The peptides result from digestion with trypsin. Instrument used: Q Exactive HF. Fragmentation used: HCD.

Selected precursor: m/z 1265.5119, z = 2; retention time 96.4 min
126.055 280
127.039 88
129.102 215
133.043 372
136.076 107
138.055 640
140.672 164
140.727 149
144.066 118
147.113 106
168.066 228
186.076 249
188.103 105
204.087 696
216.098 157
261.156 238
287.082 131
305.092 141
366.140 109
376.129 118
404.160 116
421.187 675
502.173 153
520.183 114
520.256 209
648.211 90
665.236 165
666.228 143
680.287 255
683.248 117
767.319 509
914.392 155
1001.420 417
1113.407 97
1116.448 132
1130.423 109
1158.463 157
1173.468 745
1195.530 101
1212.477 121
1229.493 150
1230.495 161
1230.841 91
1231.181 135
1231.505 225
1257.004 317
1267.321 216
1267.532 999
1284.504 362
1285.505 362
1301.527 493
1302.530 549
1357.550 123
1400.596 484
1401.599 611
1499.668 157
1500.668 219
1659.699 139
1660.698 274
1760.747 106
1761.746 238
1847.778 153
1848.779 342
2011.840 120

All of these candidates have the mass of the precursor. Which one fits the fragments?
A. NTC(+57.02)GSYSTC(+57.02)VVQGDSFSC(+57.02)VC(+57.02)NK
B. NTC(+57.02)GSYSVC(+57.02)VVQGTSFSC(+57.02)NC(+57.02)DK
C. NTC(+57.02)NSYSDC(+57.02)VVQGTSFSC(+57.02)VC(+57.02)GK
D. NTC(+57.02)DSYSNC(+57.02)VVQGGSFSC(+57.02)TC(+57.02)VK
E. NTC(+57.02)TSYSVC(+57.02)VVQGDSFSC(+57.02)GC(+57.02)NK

(A)
Count of matched b and y ions: 23 for A, 7 for B, 3 for C, 3 for D and 5 for E.

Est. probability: 0.99
Ions assigned:
* 147.113 = y1
* 261.156 = y2
* 421.187 = y3
* 520.256 = y4
* 680.287 = y5
* 767.319 = y6
* 914.392 = y7
* 1001.420 = y8
* 1116.448 = y9
* 1173.468 = y10
* 1301.527 = y11
* 1400.596 = y12
* 1499.668 = y13
* 1659.699 = y14
* 1760.747 = y15
* 1847.778 = y16
* 216.098 = b2
* 376.129 = b3
* 520.183 = b5
* 683.248 = b6
* 1130.423 = b10
* 1229.493 = b11
* 1357.550 = b12
* 129.102 = y1-H2O
* 404.160 = y3-NH3
* 1284.504 = y11-NH3
* 502.173 = b5-H2O
* 665.236 = b6-H2O
* 1113.407 = b10-NH3
* 1212.477 = b11-NH3
* 188.103 = a2
* 1257.004 = p-NH3++
* 287.082 = internal-C(+57.02)GS-H2O
* 305.092 = internal-C(+57.02)GS
* 133.043 = immonium C(cam)
* 136.076 = immonium Y
* 1230.495 = b11 isotope
* 1231.505 = b11 2nd isotope
* 1285.505 = y11-NH3 isotope
* 1302.530 = y11 isotope
* 1401.599 = y12 isotope
* 1500.668 = y13 isotope
* 1660.698 = y14 isotope